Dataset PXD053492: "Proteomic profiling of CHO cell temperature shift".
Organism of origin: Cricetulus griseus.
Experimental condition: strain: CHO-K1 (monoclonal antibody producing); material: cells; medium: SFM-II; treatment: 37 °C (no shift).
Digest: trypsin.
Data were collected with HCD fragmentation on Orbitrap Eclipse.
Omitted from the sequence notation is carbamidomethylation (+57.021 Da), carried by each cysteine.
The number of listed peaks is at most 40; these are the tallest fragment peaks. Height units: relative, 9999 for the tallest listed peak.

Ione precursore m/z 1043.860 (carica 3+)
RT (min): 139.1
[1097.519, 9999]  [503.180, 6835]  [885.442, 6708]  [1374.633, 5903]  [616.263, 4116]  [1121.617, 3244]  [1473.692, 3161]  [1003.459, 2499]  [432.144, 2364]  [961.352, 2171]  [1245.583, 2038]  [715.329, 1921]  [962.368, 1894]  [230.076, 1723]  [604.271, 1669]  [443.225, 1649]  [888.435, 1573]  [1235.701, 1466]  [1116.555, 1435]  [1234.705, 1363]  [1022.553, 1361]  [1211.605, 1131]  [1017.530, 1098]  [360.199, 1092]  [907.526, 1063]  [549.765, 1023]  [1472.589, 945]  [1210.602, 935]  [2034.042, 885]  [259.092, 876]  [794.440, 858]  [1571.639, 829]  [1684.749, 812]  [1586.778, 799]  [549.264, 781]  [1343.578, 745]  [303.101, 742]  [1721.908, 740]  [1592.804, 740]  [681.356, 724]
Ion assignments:
| m/z | ion |
|---|---|
| 360.20 | y3 +QGR |
| 604.27 | y5 +ED |
| 885.44 | y8 +PAI |
| 443.23 | y8++ |
| 1097.52 | y10 +PD |
| 549.26 | y10++ |
| 1210.60 | y11 +L |
| 681.36 | b6 |
| 794.44 | b7 +L |
| 907.53 | b8 +L |
| 1022.55 | b9 +D |
| 1121.62 | b10 +V |
| 1234.71 | b11 +L |
| 549.77 | y10++ 13C |
| 1211.61 | y11 13C |
| 1235.70 | b11 13C |
Proposed sequence: DTLITHLLDVLNNEEAQLPDPAIEDQGR - good, 90%
PTMs: none; Theoretical neutral mass: 3128.5626 Da; Matched intensity: 43%; Bonds covered: 11 of 27; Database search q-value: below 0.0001